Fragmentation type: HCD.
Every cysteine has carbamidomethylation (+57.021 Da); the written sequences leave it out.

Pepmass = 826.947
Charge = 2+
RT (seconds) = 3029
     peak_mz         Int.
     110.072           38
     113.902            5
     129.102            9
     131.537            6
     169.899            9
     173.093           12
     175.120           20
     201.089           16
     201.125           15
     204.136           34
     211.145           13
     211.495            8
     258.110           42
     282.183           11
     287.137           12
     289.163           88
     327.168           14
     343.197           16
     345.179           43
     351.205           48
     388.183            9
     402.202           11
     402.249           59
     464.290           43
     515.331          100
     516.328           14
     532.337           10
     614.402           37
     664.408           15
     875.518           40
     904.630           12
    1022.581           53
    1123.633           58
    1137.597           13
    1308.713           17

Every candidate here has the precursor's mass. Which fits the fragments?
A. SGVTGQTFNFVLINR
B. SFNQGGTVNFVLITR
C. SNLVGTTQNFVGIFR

A, that is, SGVTGQTFNFVLINR. In terms of matched b and y ions, the counts are 11 for A, 1 for B and 1 for C.

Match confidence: high, 99%
Matched peaks: 175.120 = y1; 201.125 = VT internal; 287.137 = TGQ internal; 289.163 = y2; 327.168 = b4-18; 345.179 = b4; 388.183 = TGQT internal; 402.202 = b5; 402.249 = y3; 515.331 = y4; 614.402 = y5; 875.518 = y7; 1022.581 = y8; 1123.633 = y9; 1308.713 = y11